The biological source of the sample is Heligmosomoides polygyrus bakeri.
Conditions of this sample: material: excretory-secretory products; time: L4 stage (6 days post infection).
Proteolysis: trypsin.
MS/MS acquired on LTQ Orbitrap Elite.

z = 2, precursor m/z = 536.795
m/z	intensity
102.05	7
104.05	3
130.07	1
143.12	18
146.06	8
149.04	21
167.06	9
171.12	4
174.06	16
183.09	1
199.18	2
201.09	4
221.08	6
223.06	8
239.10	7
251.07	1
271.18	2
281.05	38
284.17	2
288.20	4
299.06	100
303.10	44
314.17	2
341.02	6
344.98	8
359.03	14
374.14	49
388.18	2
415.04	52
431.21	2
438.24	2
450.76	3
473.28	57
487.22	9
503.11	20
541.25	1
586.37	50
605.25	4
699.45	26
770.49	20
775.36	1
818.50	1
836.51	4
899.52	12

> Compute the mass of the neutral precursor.
Neutral mass = 2 × (m/z − 1.00728) = 1071.575 Da.

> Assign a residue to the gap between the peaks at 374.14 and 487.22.
The gap comes to 113.08. The residue that fits is leucine or isoleucine (L/I), residue mass 113.08.

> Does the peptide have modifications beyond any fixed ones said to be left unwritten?
Yes, it carries acetylation on the N-terminus.

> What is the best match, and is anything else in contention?
[Acetyl]-MEALIGQLR 99%

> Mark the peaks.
{"y4": 473.28, "y5": 586.37, "b3": 374.14, "b2": 303.10, "y6": 699.45, "y7": 770.49, "b1": 174.06, "b4": 487.22, "a1": 146.06, "imm(E)": 102.05, "internal EA": 201.09, "y2": 288.20, "imm(M)": 104.05, "internal EAL": 314.17, "y2-NH3": 271.18}

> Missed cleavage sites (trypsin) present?
It has none.

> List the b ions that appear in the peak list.
b1, b2, b3 and b4.